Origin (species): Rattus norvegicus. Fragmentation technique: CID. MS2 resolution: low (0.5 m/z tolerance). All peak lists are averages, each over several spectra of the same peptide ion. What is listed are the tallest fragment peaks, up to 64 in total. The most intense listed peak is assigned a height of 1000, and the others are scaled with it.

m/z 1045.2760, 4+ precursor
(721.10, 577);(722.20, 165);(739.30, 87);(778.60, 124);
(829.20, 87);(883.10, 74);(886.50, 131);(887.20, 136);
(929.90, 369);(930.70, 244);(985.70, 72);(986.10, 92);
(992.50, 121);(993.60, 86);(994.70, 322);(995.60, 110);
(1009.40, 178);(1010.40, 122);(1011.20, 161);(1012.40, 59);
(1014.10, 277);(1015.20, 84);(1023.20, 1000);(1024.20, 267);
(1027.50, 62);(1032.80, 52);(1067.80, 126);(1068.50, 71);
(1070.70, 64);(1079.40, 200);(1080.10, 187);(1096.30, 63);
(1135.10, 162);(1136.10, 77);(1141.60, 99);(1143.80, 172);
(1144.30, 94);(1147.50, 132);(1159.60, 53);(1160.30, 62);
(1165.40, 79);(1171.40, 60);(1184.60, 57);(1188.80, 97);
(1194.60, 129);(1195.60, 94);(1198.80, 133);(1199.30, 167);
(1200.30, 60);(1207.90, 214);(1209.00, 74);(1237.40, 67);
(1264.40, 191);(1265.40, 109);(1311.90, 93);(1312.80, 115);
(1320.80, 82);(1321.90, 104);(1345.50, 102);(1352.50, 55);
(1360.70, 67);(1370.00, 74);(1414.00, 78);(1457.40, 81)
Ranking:
  QNLLQAAGNVGQASGELLQQIGESDTDPHFQDILMQLAK [0.98]
Molecular formula: C179H289N51O62S
Monoisotopic mass: 4177.0750 Da
Share of listed intensity explained: 57%
Bonds covered: 16 of 38
Residues the ladder does not order: Q1-A7, G8-V10, G11-Q12, G15-E16, T26-D27, P28-K39
Peaks accounted for:
(721.10, 577) "y12 2+";(722.20, 165) "?";(739.30, 87) "b7";(778.60, 124) "y13 2+ or b8-H2O";
(829.20, 87) "y14 2+";(883.10, 74) "?";(886.50, 131) "y15 2+";(887.20, 136) "?";
(929.90, 369) "y16 2+";(930.70, 244) "?";(985.70, 72) "?";(986.10, 92) "?";
(992.50, 121) "b10-NH3";(993.60, 86) "b10-NH3 isotope";(994.70, 322) "y17 2+";(995.60, 110) "?";
(1009.40, 178) "b10";(1010.40, 122) "b10 isotope";(1011.20, 161) "b20 2+";(1012.40, 59) "?";
(1014.10, 277) "?";(1015.20, 84) "?";(1023.20, 1000) "y18 2+";(1024.20, 267) "?";
(1027.50, 62) "?";(1032.80, 52) "?";(1067.80, 126) "b21 2+";(1068.50, 71) "?";
(1070.70, 64) "y19-H2O 2+";(1079.40, 200) "y19 2+";(1080.10, 187) "?";(1096.30, 63) "b22 2+";
(1135.10, 162) "?";(1136.10, 77) "?";(1141.60, 99) "?";(1143.80, 172) "y20 2+";
(1144.30, 94) "?";(1147.50, 132) "y32 3+";(1159.60, 53) "?";(1160.30, 62) "?";
(1165.40, 79) "?";(1171.40, 60) "?";(1184.60, 57) "?";(1188.80, 97) "?";
(1194.60, 129) "b12";(1195.60, 94) "b12 isotope";(1198.80, 133) "?";(1199.30, 167) "?";
(1200.30, 60) "?";(1207.90, 214) "y21 2+";(1209.00, 74) "?";(1237.40, 67) "?";
(1264.40, 191) "y22 2+";(1265.40, 109) "?";(1311.90, 93) "?";(1312.80, 115) "?";
(1320.80, 82) "y23 2+";(1321.90, 104) "?";(1345.50, 102) "?";(1352.50, 55) "b14";
(1360.70, 67) "b27-H2O 2+";(1370.00, 74) "?";(1414.00, 78) "y25 2+";(1457.40, 81) "y26 2+"